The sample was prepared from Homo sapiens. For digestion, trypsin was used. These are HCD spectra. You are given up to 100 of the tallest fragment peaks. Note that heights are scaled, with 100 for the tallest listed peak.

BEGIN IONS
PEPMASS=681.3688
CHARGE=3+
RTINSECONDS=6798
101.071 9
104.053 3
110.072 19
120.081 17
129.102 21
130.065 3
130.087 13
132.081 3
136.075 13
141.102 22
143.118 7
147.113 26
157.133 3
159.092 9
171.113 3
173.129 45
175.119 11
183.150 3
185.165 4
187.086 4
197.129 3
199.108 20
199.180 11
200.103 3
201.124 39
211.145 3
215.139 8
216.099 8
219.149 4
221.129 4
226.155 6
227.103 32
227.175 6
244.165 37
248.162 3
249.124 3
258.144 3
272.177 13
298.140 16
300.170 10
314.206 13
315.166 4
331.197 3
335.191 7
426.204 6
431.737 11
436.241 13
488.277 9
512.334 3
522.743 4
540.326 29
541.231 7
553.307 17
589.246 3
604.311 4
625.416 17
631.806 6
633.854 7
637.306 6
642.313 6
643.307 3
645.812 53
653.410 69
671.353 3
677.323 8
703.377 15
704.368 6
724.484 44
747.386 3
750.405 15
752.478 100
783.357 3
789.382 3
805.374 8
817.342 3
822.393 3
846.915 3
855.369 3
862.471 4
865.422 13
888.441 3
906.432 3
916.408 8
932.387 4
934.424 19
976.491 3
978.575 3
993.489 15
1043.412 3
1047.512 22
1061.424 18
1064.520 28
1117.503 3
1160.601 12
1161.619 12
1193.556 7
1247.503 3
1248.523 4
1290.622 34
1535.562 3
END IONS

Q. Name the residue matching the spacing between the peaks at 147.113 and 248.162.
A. Peak-to-peak difference 101.049; matches threonine (T), residue mass 101.048.

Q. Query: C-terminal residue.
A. The residue is lysine (K).

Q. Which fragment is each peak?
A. 752.478 is b(8); 653.410 is b(7); 645.812 is y(12)++; 724.484 is a(8); 1290.622 is y(12); 540.326 is b(6); 1064.520 is y(10); 147.113 is y(1); 129.102 is y(1)-H2O; 625.416 is a(7); 298.140 is int. PEA; 750.405 is y(7); 993.489 is y(9); 865.422 is y(8); 436.241 is y(4); 130.087 is y(1)-NH3; 101.071 is immonium Q; 159.092 is y(3)-H2O++; 1193.556 is y(11); 335.191 is y(3); 637.306 is y(12)-NH3++; 315.166 is int. SQV; 978.575 is b(10); 200.103 is int. GAA; 248.162 is y(2); 512.334 is a(6)

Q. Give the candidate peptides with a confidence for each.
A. RLGAAALVPEAQDSQVTSTK
Reliability: confident, 99%

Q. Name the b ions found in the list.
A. b6, b7, b8 and b10.

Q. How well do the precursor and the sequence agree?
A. Using the theoretical m/z of 681.3674, one obtains an error of +2.0 ppm.